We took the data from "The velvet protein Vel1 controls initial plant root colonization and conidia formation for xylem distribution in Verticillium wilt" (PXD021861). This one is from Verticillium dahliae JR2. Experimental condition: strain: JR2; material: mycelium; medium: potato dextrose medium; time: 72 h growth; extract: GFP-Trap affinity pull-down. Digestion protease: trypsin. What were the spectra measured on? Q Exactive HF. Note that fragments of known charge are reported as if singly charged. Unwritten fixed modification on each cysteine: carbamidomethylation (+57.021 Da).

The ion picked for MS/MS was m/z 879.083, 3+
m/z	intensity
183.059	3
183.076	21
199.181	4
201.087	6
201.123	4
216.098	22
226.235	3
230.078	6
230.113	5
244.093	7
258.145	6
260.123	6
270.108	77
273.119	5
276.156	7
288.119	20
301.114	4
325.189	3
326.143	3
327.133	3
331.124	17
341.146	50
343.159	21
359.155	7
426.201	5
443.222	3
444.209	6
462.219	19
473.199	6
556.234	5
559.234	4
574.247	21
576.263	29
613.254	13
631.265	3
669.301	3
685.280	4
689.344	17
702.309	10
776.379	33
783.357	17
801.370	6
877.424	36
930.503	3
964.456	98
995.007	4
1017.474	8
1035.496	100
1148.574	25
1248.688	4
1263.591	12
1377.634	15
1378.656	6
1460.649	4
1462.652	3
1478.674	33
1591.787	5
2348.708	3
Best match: (+42.01)-SASANTGAVDQLTNDLASTSLNGEEK
Confidence in the match: secure
Modified residues: acetylation on the N-terminus; Theoretical neutral mass: 2634.2257 Da; Intensity explained: 93%; Backbone bonds with an ion: 21 of 25; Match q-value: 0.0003; Precursor neutral mass: 2634.227 Da
Peak annotations: y10 (1035.496), y9 (964.456), b3-H2O (270.108), b4-H2O (341.146), y8 (877.424), y14 (1478.674), y7 (776.379), y5 (576.263), y11 (1148.574), int. NT (216.098), int. VDQ (343.159), b6 (574.247), b2-H2O (183.076), b3 (288.119), y4 (462.219), b9-H2O (783.357), y6 (689.344), int. TND (331.124), y13 (1377.634), b7-H2O (613.254), y12 (1263.591), b8 (702.309), y10-H2O (1017.474), int. DQ (244.093), b4 (359.155), y2 (276.156), a3 (260.123), y4-H2O (444.209), y2-H2O (258.145), int. ND (230.078), b9 (801.370), b2 (201.087), b5 (473.199), int. SAN (273.119), b6-H2O (556.234), int. ASA (230.113), y15 (1591.787), y5-NH3 (559.234), int. SL (201.123), b8-NH3 (685.280), int. NGE (301.114), b7 (631.265)